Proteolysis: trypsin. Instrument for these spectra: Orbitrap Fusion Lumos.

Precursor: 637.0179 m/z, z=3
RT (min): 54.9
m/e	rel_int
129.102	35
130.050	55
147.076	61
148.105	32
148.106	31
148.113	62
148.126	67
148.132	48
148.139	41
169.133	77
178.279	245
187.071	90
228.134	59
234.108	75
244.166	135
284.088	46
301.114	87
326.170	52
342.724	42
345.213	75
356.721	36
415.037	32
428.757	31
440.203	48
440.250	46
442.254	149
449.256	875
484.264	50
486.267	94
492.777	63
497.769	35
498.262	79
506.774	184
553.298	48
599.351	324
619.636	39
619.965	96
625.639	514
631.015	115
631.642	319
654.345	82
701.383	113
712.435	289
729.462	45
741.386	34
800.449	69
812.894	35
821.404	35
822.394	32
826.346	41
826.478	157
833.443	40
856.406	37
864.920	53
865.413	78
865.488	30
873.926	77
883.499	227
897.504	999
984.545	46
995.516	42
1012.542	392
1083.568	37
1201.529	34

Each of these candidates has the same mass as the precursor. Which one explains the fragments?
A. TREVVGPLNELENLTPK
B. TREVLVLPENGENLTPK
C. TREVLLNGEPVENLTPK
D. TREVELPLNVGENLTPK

Answer C: TREVLLNGEPVENLTPK.

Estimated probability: 99%
Fragment annotation:
m/z 244.166: y2
m/z 345.213: y3
m/z 701.383: y6
m/z 800.449: y7
m/z 897.504: y8
m/z 449.256: y8^2
m/z 1083.568: y10
m/z 486.267: b4
m/z 599.351: b5
m/z 712.435: b6
m/z 356.721: b6^2
m/z 826.478: b7
m/z 883.499: b8
m/z 442.254: b8^2
m/z 1012.542: b9
m/z 506.774: b9^2
m/z 833.443: b15^2
m/z 129.102: y1-18
m/z 440.250: y8-18^2
m/z 865.488: b8-18
m/z 995.516: b9-17
m/z 497.769: b9-18^2
m/z 498.262: b9-17^2
m/z 984.545: a9
m/z 631.015: prec-18^3
m/z 187.071: int GE
m/z 228.134: int LN
m/z 301.114: int NGE
m/z 326.170: int EPV
m/z 553.298: int PVENL
m/z 654.345: int PVENLT